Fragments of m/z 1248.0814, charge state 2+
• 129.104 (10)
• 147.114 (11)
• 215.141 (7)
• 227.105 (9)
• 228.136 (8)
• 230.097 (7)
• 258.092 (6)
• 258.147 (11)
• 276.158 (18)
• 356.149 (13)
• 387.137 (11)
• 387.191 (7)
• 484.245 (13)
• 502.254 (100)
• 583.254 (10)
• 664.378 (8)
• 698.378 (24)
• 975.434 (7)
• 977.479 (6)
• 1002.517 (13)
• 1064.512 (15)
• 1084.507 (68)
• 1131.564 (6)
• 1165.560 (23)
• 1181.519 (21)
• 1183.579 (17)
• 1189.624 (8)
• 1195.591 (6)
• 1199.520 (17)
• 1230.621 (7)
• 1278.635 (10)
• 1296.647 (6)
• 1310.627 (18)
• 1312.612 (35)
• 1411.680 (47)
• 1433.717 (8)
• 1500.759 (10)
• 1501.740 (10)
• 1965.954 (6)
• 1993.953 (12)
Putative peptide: DTSSEEVNLSHIVPC[Carbamidomethyl]EPVPEEK, probability 0.90
Precursor mass error: -2.0 ppm | Matched intensity: 76% | Bonds covered: 9 of 21 | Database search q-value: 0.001 | From protein: Spartin (SPART, Q8N0X7) | Protein positions: 391-412 | Stretches of unproven order: D1-L9, P14-E16, P17-V18, P19-E20
Annotated peaks: [(147.11, "y1"), (276.16, "y2"), (502.25, "y4"), (698.38, "y6"), (1084.51, "y9"), (1183.58, "y10"), (1433.72, "y12"), (975.43, "b9"), (1199.52, "b11"), (1312.61, "b12"), (1411.68, "b13"), (129.10, "y1-H2O"), (258.15, "y2-H2O"), (387.19, "y3-H2O"), (484.25, "y4-H2O"), (1165.56, "y10-H2O"), (1181.52, "b11-H2O"), (227.11, "internal EP"), (228.14, "internal NL"), (230.10, "internal PC[Carbamidomethyl]-CO"), (258.09, "internal PC[Carbamidomethyl]"), (356.15, "internal PEE"), (387.14, "internal PC[Carbamidomethyl]E")]

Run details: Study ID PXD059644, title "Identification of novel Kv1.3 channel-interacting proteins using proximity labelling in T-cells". The biological source of the sample is Homo sapiens. Proximity-labelling proteomics to find proteins interacting with the Kv1.3 potassium channel in Jurkat T cells. TurboID was fused to the N or C terminus of Kv1.3, or to a C-terminal fusion lacking the PDZ-binding motif, and stably expressed. Biotinylated proteins (streptavidin pull-down) and whole-cell proteomes were compared with untransduced control cells (n=3 per group). Sample conditions: strain: Jurkat clone E6-1; material: cells; medium: RPMI-1640 with 10% FBS. Proteolysis: trypsin. The data come from Q Exactive. Peaks come from MaxQuant's processed lists, in which most multiply charged fragments are given as 1+.